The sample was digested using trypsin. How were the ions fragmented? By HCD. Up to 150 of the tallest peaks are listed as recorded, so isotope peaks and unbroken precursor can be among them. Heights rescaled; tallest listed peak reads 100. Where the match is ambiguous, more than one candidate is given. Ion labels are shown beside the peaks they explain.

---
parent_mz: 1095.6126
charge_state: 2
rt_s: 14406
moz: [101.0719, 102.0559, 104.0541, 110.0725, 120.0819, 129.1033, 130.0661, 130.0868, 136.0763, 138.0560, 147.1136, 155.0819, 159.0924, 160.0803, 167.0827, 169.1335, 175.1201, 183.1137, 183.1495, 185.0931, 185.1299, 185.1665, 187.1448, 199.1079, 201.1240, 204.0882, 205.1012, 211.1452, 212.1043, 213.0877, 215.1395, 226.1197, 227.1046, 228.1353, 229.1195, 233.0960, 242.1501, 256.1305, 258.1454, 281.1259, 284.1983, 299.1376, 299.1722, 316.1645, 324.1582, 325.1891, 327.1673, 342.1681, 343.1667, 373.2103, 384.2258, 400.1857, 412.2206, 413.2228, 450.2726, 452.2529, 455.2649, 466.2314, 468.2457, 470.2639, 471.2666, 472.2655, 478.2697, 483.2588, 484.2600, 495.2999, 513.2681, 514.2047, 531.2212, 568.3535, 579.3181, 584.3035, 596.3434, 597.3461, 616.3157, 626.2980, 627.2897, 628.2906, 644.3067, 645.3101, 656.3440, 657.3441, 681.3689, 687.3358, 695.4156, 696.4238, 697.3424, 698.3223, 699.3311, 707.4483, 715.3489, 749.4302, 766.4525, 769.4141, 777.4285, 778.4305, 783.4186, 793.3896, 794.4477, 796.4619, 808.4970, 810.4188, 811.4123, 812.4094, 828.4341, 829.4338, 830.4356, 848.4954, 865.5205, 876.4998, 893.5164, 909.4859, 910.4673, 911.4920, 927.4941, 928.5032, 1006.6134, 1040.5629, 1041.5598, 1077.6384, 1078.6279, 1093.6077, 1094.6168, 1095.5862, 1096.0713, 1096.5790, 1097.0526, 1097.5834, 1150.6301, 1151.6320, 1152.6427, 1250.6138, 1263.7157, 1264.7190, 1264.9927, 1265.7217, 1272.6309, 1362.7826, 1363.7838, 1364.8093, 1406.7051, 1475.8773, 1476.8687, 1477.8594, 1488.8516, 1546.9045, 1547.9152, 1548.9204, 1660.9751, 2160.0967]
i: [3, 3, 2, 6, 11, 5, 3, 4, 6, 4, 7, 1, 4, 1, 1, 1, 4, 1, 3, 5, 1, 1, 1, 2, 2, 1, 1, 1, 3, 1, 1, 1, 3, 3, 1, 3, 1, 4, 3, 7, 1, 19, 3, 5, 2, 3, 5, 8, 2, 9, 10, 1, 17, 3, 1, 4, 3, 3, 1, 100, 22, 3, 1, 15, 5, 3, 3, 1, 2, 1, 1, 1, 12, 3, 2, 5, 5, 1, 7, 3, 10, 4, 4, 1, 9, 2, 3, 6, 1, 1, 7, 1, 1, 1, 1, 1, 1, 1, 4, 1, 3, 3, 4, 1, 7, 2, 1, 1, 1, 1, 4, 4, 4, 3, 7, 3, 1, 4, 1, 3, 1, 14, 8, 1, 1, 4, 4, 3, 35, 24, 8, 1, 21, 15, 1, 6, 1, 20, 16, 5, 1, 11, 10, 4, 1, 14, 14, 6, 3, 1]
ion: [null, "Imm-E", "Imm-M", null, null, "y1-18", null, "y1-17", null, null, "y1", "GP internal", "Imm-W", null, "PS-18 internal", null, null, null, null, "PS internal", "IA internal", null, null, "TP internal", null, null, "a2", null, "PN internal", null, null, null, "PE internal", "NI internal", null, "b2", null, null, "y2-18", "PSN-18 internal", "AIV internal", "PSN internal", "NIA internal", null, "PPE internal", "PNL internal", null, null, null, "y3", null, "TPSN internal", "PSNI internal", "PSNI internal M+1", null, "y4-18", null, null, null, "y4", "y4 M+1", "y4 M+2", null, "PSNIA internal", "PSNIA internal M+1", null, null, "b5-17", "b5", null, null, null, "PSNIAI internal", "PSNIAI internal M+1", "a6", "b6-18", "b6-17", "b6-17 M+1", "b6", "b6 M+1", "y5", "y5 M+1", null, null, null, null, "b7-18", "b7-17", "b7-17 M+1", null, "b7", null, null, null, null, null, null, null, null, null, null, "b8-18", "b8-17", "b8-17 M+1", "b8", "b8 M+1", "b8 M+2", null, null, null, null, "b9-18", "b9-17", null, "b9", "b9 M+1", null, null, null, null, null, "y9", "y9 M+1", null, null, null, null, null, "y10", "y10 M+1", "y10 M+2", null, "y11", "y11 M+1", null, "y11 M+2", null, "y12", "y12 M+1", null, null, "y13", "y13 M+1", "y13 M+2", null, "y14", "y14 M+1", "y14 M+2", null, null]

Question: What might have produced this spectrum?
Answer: MTPSNIAIVLGPNLLWPPEK (very strong, 99%)